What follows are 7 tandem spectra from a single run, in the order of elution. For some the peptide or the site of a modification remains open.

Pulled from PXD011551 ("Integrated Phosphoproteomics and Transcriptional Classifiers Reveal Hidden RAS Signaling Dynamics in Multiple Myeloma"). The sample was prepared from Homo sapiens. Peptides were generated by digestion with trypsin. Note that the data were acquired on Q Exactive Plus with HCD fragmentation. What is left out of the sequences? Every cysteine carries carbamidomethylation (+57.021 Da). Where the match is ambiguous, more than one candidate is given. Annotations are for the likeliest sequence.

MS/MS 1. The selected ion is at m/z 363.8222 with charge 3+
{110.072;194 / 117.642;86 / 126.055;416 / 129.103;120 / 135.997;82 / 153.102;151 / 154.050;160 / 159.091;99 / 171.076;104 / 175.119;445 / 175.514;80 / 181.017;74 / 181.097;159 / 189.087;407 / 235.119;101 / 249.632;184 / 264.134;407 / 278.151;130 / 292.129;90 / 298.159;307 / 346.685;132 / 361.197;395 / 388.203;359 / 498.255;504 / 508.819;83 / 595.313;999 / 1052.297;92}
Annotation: 175.119 is y1 | 361.197 is y2 | 498.255 is y3 | 249.632 is y3^2 | 595.313 is y4 | 298.159 is y4^2 | 346.685 is y5^2 | 388.203 is y6-H3PO4^2 | 189.087 is a2 | 235.119 is int. PH | 110.072 is H immonium | 159.091 is W immonium
Rank 1: SET(ph)PPHWR (prob. 98%)
Backbone bonds with an ion: 5 of 7
Organism: Homo sapiens

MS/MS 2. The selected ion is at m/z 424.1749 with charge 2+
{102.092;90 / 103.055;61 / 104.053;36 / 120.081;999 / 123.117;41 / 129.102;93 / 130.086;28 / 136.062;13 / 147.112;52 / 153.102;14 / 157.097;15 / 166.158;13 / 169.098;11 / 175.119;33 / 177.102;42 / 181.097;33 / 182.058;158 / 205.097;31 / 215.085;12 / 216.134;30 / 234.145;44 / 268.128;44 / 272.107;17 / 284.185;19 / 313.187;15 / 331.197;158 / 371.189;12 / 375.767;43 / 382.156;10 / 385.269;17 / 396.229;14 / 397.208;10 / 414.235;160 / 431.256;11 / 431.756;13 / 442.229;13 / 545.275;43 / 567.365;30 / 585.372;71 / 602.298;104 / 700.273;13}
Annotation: 147.112 is y1 | 234.145 is y2 | 331.197 is y3 | 700.273 is y6 | 205.097 is b2 | 129.102 is y1-H2O | 130.086 is y1-NH3 | 216.134 is y2-H2O | 313.187 is y3-H2O | 414.235 is y4-H3PO4 | 545.275 is y5-H3PO4 | 602.298 is y6-H3PO4 | 177.102 is a2 | 104.053 is M immonium | 120.081 is F immonium
Rank 1: FGMT(ph)PSK (prob. 99%)
Backbone bonds with an ion: 5 of 6
Organism: Homo sapiens

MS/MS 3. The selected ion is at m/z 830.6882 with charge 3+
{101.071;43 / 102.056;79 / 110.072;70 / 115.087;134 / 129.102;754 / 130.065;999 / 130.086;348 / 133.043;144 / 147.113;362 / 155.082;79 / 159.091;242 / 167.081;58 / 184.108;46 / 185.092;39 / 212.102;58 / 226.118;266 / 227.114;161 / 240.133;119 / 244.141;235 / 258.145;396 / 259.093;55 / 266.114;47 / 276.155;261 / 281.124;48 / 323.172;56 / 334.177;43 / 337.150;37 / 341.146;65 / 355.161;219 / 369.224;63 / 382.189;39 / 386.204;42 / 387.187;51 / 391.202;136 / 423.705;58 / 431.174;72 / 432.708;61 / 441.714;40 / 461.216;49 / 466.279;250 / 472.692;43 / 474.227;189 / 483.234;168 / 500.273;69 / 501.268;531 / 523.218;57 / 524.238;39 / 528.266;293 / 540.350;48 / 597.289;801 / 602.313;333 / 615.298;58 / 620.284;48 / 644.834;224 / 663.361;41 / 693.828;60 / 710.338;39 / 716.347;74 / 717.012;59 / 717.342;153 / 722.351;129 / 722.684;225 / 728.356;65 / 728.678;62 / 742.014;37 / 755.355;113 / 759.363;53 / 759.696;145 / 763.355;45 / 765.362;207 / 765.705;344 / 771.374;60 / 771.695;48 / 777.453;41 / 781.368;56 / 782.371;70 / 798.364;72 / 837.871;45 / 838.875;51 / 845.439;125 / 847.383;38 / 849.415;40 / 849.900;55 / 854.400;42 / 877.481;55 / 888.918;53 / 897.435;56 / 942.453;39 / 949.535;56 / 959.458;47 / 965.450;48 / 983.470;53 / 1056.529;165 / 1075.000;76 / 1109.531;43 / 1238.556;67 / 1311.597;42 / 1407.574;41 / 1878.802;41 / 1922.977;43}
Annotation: 147.113 is y1 | 276.155 is y2 | 501.268 is y4 | 602.313 is y5 | 717.342 is y6 | 845.439 is y7 | 1056.529 is y9 | 244.141 is b2 | 528.266 is b4 | 129.102 is y1-H2O | 130.086 is y1-NH3 | 258.145 is y2-H2O | 386.204 is y3-H2O | 387.187 is y3-NH3 | 942.453 is y8-NH3 | 849.415 is y15-H3PO4^2 | 227.114 is b2-NH3 | 597.289 is b5-H3PO4 | 781.368 is b7-H3PO4 | 431.174 is b7-H2O^2 | 441.714 is b8-H3PO4^2 | 983.470 is b9-H3PO4 | 500.273 is a4 | 337.150 is int. PQE-H2O | 355.161 is int. PQE | 101.071 is Q immonium | 102.056 is E immonium | 110.072 is H immonium | 159.091 is W immonium
Rank 1: SRFHS(ph)PSTTWS(ph)PNKDTPQEK (prob. 50%) or SRFHSPS(ph)TTWS(ph)PNKDTPQEK (prob. 25%) or SRFHSPST(ph)TWS(ph)PNKDTPQEK (prob. 20%)
Too few site-determining ions to place the modification firmly.
Organism: Homo sapiens

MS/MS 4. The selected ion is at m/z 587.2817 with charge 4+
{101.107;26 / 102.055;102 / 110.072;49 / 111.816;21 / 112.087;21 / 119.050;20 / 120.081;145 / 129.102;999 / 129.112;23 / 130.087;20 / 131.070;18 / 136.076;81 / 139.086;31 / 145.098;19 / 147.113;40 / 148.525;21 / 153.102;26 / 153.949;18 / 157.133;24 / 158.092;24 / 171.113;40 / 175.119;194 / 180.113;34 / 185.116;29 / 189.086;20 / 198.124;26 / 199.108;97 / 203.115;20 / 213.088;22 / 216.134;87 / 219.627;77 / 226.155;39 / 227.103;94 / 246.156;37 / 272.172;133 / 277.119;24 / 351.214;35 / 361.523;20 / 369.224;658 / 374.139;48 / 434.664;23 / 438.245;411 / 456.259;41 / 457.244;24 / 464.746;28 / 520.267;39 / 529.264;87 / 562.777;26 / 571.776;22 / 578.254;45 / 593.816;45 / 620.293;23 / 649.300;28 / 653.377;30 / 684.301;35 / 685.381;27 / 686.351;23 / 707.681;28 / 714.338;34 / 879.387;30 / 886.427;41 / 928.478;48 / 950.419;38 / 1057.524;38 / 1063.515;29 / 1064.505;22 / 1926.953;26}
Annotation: 175.119 is y1 | 272.172 is y2 | 369.224 is y3 | 185.116 is y3^2 | 578.254 is y10^2 | 226.155 is b2 | 649.300 is b5 | 879.387 is b7 | 950.419 is b8 | 1063.515 is b9 | 158.092 is y1-NH3 | 351.214 is y3-H2O | 438.245 is y4-H3PO4 | 219.627 is y4-H3PO4^2 | 653.377 is y6-H3PO4 | 928.478 is y9-H3PO4 | 464.746 is y9-H3PO4^2 | 1057.524 is y10-H3PO4 | 529.264 is y10-H3PO4^2 | 685.381 is y13-H3PO4^2 | 886.427 is b8-CH4SO | 101.107 is a1 | 189.086 is int. ST | 198.124 is int. SK-H2O | 199.108 is int. PE-CO | 216.134 is int. SK | 227.103 is int. PE | 277.119 is int. FE | 374.139 is int. PEM(ox) | 102.055 is E immonium | 112.087 is R-NH3 immonium | 120.081 is F immonium | 129.112 is R immonium
Rank 1: KPEM(ox)FETAIKESTSSKS(ph)PPR (prob. 85%) or KPEM(ox)FETAIKESTSS(ph)KSPPR (prob. 5%)
Too few site-determining ions to place the modification firmly.
Backbone bonds with an ion: 9 of 19
Organism: Homo sapiens

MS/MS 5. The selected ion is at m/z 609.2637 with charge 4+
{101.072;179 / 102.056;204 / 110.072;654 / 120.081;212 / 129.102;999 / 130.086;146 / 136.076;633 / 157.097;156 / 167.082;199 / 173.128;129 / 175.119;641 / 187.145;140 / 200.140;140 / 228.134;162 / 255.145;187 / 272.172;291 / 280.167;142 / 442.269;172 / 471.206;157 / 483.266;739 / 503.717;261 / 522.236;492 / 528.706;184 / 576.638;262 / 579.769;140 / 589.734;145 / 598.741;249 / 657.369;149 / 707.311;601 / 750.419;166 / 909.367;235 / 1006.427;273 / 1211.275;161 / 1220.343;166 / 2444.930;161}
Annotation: 175.119 is y1 | 522.236 is y4 | 707.311 is y6 | 909.367 is y8 | 1006.427 is y9 | 503.717 is y9^2 | 471.206 is b7^2 | 528.706 is b8^2 | 598.741 is b10-H2O^2 | 101.072 is Q immonium | 102.056 is E immonium
Rank 1: KRS(ph)SECLDGTLTPSDGQSMER (prob. 45%) or KRSS(ph)ECLDGTLTPSDGQSMER (prob. 25%) or KRSSECLDGTLT(ph)PSDGQSMER (prob. 10%)
Too few site-determining ions to place the modification firmly.
Organism: Homo sapiens

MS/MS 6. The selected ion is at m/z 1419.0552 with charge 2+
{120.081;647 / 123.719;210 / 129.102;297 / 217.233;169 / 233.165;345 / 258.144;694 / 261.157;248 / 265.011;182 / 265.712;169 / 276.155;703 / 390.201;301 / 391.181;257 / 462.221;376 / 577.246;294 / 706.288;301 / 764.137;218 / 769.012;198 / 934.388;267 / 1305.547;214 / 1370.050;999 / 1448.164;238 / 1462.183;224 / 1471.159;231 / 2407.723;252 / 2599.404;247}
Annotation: 276.155 is y2 | 391.181 is y3 | 462.221 is y4 | 577.246 is y5 | 706.288 is y6 | 934.388 is y8 | 261.157 is b2 | 390.201 is b3 | 129.102 is y1-H2O | 258.144 is y2-H2O | 233.165 is a2 | 1370.050 is p-H3PO4^2 | 120.081 is F immonium
Rank 1: LFEES(ph)DDKEDEDADGKEVEDADEK (prob. 90%)
Backbone bonds with an ion: 8 of 23
Organism: Homo sapiens

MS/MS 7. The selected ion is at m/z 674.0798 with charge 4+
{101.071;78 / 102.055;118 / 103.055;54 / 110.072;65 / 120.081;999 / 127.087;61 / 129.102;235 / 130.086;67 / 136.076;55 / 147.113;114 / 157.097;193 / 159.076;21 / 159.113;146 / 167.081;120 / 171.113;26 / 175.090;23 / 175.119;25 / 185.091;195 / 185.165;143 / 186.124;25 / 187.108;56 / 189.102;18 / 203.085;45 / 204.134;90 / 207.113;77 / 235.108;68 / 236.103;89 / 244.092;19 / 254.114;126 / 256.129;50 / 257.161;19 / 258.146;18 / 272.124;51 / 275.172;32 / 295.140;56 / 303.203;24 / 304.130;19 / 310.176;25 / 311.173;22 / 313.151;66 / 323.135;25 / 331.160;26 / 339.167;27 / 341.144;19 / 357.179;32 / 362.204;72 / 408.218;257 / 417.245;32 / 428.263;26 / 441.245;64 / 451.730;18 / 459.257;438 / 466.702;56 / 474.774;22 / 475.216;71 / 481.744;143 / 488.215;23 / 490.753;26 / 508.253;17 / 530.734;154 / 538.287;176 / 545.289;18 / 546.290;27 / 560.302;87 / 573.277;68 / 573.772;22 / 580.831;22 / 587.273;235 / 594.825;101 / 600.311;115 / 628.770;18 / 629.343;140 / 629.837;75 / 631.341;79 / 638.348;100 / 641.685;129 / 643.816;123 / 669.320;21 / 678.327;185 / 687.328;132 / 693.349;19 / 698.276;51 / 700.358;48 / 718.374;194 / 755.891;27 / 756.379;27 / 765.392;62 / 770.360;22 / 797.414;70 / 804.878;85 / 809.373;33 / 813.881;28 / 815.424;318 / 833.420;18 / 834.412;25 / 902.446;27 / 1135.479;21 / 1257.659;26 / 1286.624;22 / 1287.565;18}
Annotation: 147.113 is y1 | 275.172 is y2 | 362.204 is y3 | 459.257 is y4 | 560.302 is y5 | 631.341 is y6 | 718.374 is y7 | 815.424 is y8 | 408.218 is y8^2 | 451.730 is y9^2 | 187.108 is b2 | 466.702 is b8^2 | 530.734 is b9^2 | 587.273 is b10^2 | 1286.624 is b11 | 643.816 is b11^2 | 687.328 is b12^2 | 129.102 is y1-H2O | 130.086 is y1-NH3 | 257.161 is y2-H2O | 258.146 is y2-NH3 | 441.245 is y4-H2O | 700.358 is y7-H2O | 797.414 is y8-H2O | 256.129 is b3-H3PO4 | 357.179 is b4-H3PO4 | 600.311 is b6-H3PO4 | 834.412 is b8-H3PO4 | 481.744 is b9-H3PO4^2 | 538.287 is b10-H3PO4^2 | 594.825 is b11-H3PO4^2 | 638.348 is b12-H3PO4^2 | 678.327 is b12-H2O^2 | 770.360 is b14-H2O^2 | 813.881 is b15-H2O^2 | 159.113 is a2 | 157.097 is int. SP-CO | 159.076 is int. SA | 167.081 is int. SP-H2O | 185.091 is int. SP | 207.113 is int. SF-CO | 235.108 is int. SF | 254.114 is int. SPS-H2O | 272.124 is int. SPS | 295.140 is int. PSQ-H2O | 313.151 is int. PSQ | 101.071 is Q immonium | 110.072 is H immonium | 120.081 is F immonium
Rank 1: SVS(ph)TRSPHQLLSPSSFSPSATPSQK (prob. 50%) or SVSTRS(ph)PHQLLSPSSFSPSATPSQK (prob. 35%) or SVST(ph)RSPHQLLSPSSFSPSATPSQK (prob. 10%)
Too few site-determining ions to place the modification firmly.
Organism: Homo sapiens